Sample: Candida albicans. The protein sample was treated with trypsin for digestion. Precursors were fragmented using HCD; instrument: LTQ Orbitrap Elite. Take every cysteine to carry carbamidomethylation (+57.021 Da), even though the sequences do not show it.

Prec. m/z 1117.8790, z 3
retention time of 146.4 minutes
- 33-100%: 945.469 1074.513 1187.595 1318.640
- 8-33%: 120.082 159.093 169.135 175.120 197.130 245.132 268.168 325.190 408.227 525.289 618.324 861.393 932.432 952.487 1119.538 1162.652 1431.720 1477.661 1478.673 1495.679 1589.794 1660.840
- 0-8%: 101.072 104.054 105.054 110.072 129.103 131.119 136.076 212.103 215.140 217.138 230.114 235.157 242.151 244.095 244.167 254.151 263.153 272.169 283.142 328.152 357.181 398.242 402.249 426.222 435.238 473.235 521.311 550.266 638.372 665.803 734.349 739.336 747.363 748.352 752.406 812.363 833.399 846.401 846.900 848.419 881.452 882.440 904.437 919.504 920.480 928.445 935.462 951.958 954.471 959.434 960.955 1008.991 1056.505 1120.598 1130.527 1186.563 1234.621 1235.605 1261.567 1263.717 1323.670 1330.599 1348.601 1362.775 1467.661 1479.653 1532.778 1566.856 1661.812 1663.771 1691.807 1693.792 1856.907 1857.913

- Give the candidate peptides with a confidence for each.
  1) LQDYGFHAPTMSFPVAGTLMIEPTESENLR - 0.99

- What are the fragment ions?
  101.072 immonium Q, 104.054 immonium M, 110.072 immonium H, 120.082 immonium F, 136.076 immonium Y, 169.135 int. PV-CO, 175.120 y1+, 197.130 int. PV, 212.103 int. AGT-H2O, 215.140 int. TL, 230.114 int. AGT, 242.151 b2+, 244.095 int. QD, 245.132 int. FP, 268.168 int. PVA, 325.190 int. PVAG, 328.152 int. EPT, 357.181 b3+, 402.249 y3+, 473.235 y8++, 618.324 y5+, 665.803 b12-H2O++, 739.336 b13-H2O++, 747.363 y6+, 748.352 b13++, 833.399 a7+, 846.401 b15++, 846.900 b15++ M+1, 848.419 y7+, 861.393 b7+, 904.437 a8+, 920.480 y17-NH3++, 928.445 y8-NH3+, 932.432 b8+, 945.469 y8+, 951.958 b18-H2O++, 960.955 b18++, 1008.991 b19-NH3++, 1056.505 y9-H2O+, 1074.513 y9+, 1130.527 b10+, 1187.595 y10+, 1261.567 b11+, 1318.640 y11+, 1330.599 b12-H2O+, 1348.601 b12+, 1431.720 y12+, 1477.661 b13-H2O+, 1478.673 b13-H2O+ M+1, 1495.679 b13+, 1532.778 y13+, 1589.794 y14+, 1660.840 y15+, 1691.807 b15+

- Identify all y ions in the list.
  y1, y3, y5, y6, y7, y8, y9, y10, y11, y12, y13, y14 and y15.

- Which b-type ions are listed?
  b2, b3, b7, b8, b10, b11, b12, b13, b15 and b18.